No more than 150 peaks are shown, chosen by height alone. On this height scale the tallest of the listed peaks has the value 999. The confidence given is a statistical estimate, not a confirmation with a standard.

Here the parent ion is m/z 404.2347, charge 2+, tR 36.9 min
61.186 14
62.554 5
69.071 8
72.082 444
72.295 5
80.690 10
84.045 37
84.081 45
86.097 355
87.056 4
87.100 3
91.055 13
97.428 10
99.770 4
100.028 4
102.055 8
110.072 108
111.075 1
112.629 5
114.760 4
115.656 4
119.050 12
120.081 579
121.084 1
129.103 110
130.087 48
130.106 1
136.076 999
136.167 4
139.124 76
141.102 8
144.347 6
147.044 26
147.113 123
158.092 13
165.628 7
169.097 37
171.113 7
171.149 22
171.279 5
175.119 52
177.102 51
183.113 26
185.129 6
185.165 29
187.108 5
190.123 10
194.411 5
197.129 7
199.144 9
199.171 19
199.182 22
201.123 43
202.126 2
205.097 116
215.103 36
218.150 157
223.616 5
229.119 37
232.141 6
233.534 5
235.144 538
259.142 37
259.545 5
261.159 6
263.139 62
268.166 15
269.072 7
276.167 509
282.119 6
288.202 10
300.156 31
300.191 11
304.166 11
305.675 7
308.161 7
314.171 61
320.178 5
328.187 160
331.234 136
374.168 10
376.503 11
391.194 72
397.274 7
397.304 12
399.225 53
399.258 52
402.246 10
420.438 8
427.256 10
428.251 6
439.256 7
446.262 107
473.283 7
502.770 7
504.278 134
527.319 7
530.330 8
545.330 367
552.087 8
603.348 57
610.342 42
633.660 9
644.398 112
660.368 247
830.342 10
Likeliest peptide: YVVDLAK
Confidence: confident
Close rivals: n/a
Calculated monoisotopic mass: 806.4538 Da; Precursor mass error: +1.3 ppm; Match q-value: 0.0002; From protein: (R)-2-hydroxyglutaryl-CoA dehydratase subunit beta (hgdB, A0A0B7GRP3); Protein positions: 309-315
Fragment ions: 72.082 [imm(V)] | 84.081 [imm(K-NH3)] | 86.097 [imm(L/I)] | 87.100 [imm(L/I) M+1] | 129.103 [y1-H2O] | 130.087 [y1-NH3] | 130.106 [y1-H2O M+1] | 136.076 [imm(Y)] | 147.113 [y1] | 171.149 [int VV-CO] | 185.129 [int LA] | 187.108 [int VD-CO] | 199.144 [int VV] | 201.123 [y2-NH3] | 202.126 [y2-NH3 M+1] | 215.103 [int VD] | 218.150 [y2] | 229.119 [int DL] | 235.144 [a2] | 263.139 [b2] | 300.156 [int DLA] | 314.171 [int VVD] | 328.187 [int VDL] | 331.234 [y3] | 399.225 [int VDLA] | 427.256 [int VVDL] | 428.251 [y4-H2O] | 446.262 [y4] | 527.319 [y5-H2O] | 545.330 [y5] | 644.398 [y6]

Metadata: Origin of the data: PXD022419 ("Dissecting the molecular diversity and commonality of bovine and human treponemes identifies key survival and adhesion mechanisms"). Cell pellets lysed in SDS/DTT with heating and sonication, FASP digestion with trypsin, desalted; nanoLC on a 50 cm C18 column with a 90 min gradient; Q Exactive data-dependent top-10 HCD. Conditions of this sample: organism: Treponema phagedenis; material: cell pellet. Cleaved with trypsin. Spectrometer: Q Exactive.